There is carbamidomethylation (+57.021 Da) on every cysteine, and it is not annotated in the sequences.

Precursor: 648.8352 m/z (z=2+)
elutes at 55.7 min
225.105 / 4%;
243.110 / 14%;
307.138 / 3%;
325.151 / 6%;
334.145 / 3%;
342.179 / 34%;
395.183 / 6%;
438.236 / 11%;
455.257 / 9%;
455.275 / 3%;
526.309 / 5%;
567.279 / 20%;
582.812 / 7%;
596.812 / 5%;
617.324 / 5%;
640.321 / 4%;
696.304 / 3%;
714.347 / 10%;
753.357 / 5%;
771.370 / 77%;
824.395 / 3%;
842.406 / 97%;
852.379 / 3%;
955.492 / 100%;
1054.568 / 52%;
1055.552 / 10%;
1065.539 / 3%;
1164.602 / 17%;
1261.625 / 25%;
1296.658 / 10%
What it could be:
- NQVLAGFEYQK, probability 0.99
PTMs: none
Matched intensity: 84%
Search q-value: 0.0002
Stretches of unproven order: N1-Q2, Y9-K11
Fragment matches: 243.110: b2 | 325.151: b3-17 | 342.179: b3 | 438.236: y3 | 567.279: y4 | 582.812: y10-18^2+ | 640.321: precursor-17^2+ | 714.347: y5 | 753.357: y6-18 | 771.370: y6 | 824.395: y7-18 | 842.406: y7 | 955.492: y8 | 1054.568: y9 | 1164.602: y10-18 | 1296.658: precursor

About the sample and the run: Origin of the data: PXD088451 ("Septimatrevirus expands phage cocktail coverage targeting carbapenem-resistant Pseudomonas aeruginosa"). Septimatrevirus and Pbunavirus phages were isolated and characterized for host range against carbapenem-resistant Pseudomonas aeruginosa, cytotoxicity and cocktail stability. Proteomics was used to characterize a purified phage preparation (virion proteins); a single run is deposited. For digestion, trypsin was used. Measured on timsTOF HT.